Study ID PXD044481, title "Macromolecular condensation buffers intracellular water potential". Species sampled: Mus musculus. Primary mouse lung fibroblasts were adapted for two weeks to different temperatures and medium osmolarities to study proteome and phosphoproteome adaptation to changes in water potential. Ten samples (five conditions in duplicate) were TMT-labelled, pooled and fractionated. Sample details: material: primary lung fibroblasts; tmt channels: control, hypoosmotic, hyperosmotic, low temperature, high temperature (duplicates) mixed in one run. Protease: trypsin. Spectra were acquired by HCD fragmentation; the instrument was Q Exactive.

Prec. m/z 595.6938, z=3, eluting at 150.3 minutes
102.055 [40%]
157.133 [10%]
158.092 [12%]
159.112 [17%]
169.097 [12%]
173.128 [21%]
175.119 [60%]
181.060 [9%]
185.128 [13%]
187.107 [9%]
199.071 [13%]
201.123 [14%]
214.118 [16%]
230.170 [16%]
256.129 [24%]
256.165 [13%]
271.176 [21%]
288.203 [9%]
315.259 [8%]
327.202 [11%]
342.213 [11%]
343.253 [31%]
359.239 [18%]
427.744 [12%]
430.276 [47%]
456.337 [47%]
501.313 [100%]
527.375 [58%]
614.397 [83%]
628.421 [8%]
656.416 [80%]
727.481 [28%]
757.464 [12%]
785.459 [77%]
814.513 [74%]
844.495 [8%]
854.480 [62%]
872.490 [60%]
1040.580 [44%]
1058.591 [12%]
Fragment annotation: 175.12 is y1, 288.20 is y2, 359.24 is y3, 430.28 is y4, 501.31 is y5, 614.40 is y6, 727.48 is y7, 814.51 is y8, 343.25 is b1, 456.34 is b2, 527.38 is b3, 656.42 is b4, 785.46 is b5, 872.49 is b6, 1058.59 is b8, 158.09 is y1-NH3, 271.18 is y2-NH3, 342.21 is y3-NH3, 854.48 is b6-H2O, 1040.58 is b8-H2O, 315.26 is a1, 628.42 is a4, 757.46 is a5, 844.50 is a6, 157.13 is internal IA-CO, 159.11 is internal SV-CO, 169.10 is internal SV-H2O, 173.13 is internal SL-CO, 185.13 is internal IA, 187.11 is internal SV, 201.12 is internal SL, 214.12 is internal AAA, 256.17 is internal LAA, 327.20 is internal LAAA, 102.06 is imm. E, 230.17 is whole tag
Likeliest peptide: (tmt)-LIAEESVSLLAAALR (99%)
Chemical formula: C77[13C]4H142N19[15N]O24 | Calculated mass: 1784.0610 Da | Share of listed intensity explained: 95% | Backbone bonds with an ion: 14 of 14 | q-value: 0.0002 | Protein match: Monofunctional C1-tetrahydrofolate synthase, mitochondrial (Mthfd1l, Q3V3R1) | Taxon: Mus musculus | Measured neutral mass: 1784.060 Da | Stretches of unproven order: none